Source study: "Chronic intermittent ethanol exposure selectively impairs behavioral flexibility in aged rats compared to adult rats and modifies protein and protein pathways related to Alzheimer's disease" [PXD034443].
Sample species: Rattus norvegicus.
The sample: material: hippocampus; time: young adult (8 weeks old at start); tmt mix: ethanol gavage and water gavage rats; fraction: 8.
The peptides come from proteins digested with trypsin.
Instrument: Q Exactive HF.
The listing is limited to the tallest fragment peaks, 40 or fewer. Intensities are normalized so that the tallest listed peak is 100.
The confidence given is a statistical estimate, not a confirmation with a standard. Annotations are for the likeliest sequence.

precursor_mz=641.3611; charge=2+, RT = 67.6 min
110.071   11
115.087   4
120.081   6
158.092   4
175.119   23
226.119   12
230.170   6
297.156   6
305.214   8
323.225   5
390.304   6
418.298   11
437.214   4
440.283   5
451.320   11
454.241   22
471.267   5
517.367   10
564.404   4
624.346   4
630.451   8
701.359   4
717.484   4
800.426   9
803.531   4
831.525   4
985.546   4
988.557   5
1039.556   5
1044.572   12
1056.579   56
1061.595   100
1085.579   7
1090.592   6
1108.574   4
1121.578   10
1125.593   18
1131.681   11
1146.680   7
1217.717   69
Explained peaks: y(1) (175.119), b(1) (418.298), b(2) (517.367), b(3) (630.451), b(4) (717.484), b(5) (831.525), y(1)-NH3 (158.092), y(6)-CH4SO (701.359), y(7)-CH4SO (800.426), a(1) (390.304), a(5) (803.531), cleaved tag (305.214)
ID: (tmtpro)-IVLSNM(ox)ER, probability 90%
PTMs: a TMTpro tag on the N-terminus and oxidation on M6
Calculated mass: 1280.7083 Da
Backbone bonds with an ion: 6 of 7
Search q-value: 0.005
Protein match: Inositol monophosphatase 1 (Impa1, P97697)
Species: Rattus norvegicus
Stretches of unproven order: M6-E7